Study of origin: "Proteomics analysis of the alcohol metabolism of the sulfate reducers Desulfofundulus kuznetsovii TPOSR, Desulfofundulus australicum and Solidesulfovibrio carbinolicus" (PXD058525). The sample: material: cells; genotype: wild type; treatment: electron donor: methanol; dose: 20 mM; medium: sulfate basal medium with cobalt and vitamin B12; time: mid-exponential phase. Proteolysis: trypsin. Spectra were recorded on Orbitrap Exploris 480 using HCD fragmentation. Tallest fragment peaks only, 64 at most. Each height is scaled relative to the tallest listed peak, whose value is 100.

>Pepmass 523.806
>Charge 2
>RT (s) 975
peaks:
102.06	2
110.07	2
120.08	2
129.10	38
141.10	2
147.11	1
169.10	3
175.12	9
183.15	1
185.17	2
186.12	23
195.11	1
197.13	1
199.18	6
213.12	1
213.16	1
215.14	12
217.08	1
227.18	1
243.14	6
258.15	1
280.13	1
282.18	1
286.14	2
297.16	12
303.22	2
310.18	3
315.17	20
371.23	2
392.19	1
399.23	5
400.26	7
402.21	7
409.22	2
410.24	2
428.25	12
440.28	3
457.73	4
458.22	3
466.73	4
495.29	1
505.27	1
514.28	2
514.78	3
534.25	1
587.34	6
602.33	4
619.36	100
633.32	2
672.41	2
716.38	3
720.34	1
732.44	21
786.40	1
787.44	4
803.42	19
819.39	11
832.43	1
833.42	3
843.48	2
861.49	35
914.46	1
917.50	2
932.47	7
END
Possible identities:
1. GKEIPIAYR 0.99
Share of listed intensity explained: 64% | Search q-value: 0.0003 | From protein: Toluene tolerance protein (C3Y92_11065, A0A4P6HKH8) | Measured neutral mass: 1045.597 Da | Stretches of unproven order: P5-I6, A7-Y8
Peak labels: {"Imm-E": 102.06, "b2-NH3": 169.10, "y1": 175.12, "b2": 186.12, "int(EI-CO)": 215.14, "int(EI)": 243.14, "int(KE)": 258.15, "int(PIA)": 282.18, "b3-H2O": 297.16, "y5(2+)": 310.18, "b3": 315.17, "int(KEI)": 371.23, "y3-NH3": 392.19, "a4": 400.26, "y3": 409.22, "b4-H2O": 410.24, "b4": 428.25, "y8(2+)": 495.29, "y5-NH3": 602.33, "y5": 619.36, "y6": 732.44, "y7-H2O": 843.48, "y7": 861.49}